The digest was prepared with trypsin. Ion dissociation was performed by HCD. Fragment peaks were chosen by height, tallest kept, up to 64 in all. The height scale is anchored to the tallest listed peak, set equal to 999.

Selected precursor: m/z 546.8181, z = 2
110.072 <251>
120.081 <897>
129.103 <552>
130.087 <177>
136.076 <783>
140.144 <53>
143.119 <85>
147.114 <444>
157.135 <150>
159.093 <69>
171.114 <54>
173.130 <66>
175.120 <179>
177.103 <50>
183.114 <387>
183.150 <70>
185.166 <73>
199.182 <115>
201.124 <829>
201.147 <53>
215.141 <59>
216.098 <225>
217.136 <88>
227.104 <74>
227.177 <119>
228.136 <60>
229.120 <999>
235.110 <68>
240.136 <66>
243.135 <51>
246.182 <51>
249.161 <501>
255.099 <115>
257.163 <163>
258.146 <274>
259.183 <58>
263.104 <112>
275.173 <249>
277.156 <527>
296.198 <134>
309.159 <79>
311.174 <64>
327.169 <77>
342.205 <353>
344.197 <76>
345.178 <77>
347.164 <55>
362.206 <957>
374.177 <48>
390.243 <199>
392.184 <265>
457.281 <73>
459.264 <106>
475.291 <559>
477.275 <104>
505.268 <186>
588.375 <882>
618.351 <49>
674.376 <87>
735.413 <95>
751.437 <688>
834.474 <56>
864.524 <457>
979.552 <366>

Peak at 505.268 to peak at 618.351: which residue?
That is a gap of 113.083, so it matches leucine or isoleucine (L/I) (residue mass 113.084).

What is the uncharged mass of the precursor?
Take the m/z, subtract 1.00728, multiply what remains by 2, and you get 1091.622 Da.

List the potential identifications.
LDLYLLSQK
Confidence: strong, 85%
Other candidates: LDIYLLSQK (very weak, 15%)
Mass alone cannot separate the I and L versions.

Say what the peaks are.
229.12 [b2], 362.21 [y3], 588.38 [y5], 201.12 [a2], 136.08 [immonium Y], 751.44 [y6], 475.29 [y4], 129.10 [y1-H2O], 277.16 [internal-LY], 249.16 [internal-LY-CO], 864.52 [y7], 147.11 [y1], 979.55 [y8], 342.21 [b3], 258.15 [y2-NH3], 392.18 [internal-DLY], 275.17 [y2], 216.10 [internal-SQ], 390.24 [internal-LYL], 505.27 [b4], 130.09 [y1-NH3], 257.16 [y2-H2O], 227.18 [internal-LL], 199.18 [internal-LL-CO], 477.28 [a4], 345.18 [y3-NH3], 344.20 [y3-H2O], 457.28 [y4-H2O], 618.35 [b5]

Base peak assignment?
For m/z 229.120, the assignment is b2: the first 2 residues (LD), charge 1+.

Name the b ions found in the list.
b2, b3, b4 and b5.

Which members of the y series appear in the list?
y1, y2, y3, y4, y5, y6, y7 and y8.